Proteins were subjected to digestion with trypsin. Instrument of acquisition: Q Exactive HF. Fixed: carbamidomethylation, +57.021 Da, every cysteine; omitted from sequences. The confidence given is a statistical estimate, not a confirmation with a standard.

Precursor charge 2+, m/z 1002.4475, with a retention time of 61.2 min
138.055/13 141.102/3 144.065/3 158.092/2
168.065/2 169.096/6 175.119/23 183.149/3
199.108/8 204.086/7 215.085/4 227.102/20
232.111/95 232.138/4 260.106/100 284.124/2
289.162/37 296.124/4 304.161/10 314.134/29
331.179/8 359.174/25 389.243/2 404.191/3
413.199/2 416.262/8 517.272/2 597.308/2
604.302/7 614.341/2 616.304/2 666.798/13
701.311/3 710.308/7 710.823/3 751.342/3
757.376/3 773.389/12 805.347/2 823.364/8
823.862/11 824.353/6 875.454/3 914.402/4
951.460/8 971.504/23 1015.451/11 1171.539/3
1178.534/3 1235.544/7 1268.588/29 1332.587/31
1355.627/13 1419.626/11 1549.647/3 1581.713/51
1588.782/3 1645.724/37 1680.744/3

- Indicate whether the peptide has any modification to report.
  Yes, it bears oxidation on M12.

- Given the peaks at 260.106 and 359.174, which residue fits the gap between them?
  It works out to 99.068, which fits valine (V) (residue mass 99.068).

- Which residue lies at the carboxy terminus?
  Arginine [R].

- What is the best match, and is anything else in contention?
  {"CVVPESPGYTYM(+15.99)SLDGGR": "99%"}

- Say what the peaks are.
  175.12: y1 | 232.14: y2 | 289.16: y3 | 404.19: y4 | 517.27: y5 | 604.30: y6 | 751.34: y7 | 914.40: y8 | 1015.45: y9 | 1178.53: y10 | 1235.54: y11 | 1332.59: y12 | 666.80: y12^2 | 1419.63: y13 | 710.31: y13^2 | 1645.72: y15 | 823.36: y15^2 | 260.11: b2 | 359.17: b3 | 158.09: y1-NH3 | 1171.54: y11-CH4SO | 1268.59: y12-CH4SO | 1355.63: y13-CH4SO | 701.31: y13-H2O^2 | 1581.71: y15-CH4SO | 232.11: a2 | 331.18: a3 | 199.11: internal-PE-CO | 227.10: internal-PE | 296.12: internal-PES-H2O | 314.13: internal-PES | 823.86: y15^2 M+1

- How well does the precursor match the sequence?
  From the calculated m/z, 1002.4455, an error of +2.0 ppm follows.